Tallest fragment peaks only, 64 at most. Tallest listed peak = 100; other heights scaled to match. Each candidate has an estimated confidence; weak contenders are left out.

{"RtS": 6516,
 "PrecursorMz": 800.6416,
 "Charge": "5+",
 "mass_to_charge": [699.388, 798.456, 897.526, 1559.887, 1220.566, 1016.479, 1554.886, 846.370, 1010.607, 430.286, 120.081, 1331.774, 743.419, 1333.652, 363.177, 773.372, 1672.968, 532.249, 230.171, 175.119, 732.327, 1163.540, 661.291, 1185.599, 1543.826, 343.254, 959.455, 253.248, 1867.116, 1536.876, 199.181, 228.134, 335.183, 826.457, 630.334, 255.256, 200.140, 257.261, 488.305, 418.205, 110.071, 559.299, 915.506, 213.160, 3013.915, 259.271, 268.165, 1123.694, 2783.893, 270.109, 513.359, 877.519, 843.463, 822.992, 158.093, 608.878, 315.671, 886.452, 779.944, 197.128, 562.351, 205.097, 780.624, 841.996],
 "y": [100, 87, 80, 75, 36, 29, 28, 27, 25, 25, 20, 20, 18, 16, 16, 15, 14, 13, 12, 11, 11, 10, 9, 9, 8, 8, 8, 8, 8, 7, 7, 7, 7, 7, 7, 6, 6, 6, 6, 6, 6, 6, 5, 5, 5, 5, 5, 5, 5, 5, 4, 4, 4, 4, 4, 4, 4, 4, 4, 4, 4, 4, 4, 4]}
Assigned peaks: y1+ (175.119), y3+ (418.205), y4+ (532.249), y5+ (661.291), y6+ (732.327), y7+ (846.370), y8+ (959.455), y9+ (1016.479), y10+ (1163.540), y11+ (1220.566), y12+ (1333.652), b1+ (343.254), b2+ (430.286), b5+ (699.388), b6+ (798.456), b7+ (897.526), b8+ (1010.607), b9+ (1123.694), y1-NH3+ (158.093), internal-PV (197.128), internal-NL-CO (200.140), internal-GF (205.097), internal-VI (213.160), internal-NL (228.134), internal-PVA (268.165), internal-PGD (270.109), internal-PAGH (363.177), internal-PAGHPV (559.299), immonium H (110.071), immonium F (120.081), cleaved tag (230.171)
Top hit: [TMT6plex]-LSPGDVVIIPAGHPVAITASSNLNLLGFGINAENNER
P(correct): 0.99
Modifications: a TMT 6/10/11-plex tag on the N-terminus
Formula: C174[13C]4H289N48[15N]O55
Calculated mass: 3998.1428 Da
Error: +7.2 ppm
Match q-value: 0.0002
Protein match: Convicilin (cvc, Q9M3X6)
Location: 508-544
Measured neutral mass: 3998.172 Da
Order taken from the database: P3-D5, P10-L25, N35-E36

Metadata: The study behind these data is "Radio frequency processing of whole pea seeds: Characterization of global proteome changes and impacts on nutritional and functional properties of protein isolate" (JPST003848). Material from Lathyrus oleraceus subsp. oleraceus was analysed. Recorded for this sample: material: seed protein isolate. Protease for the digest: trypsin. Measured on Q Exactive.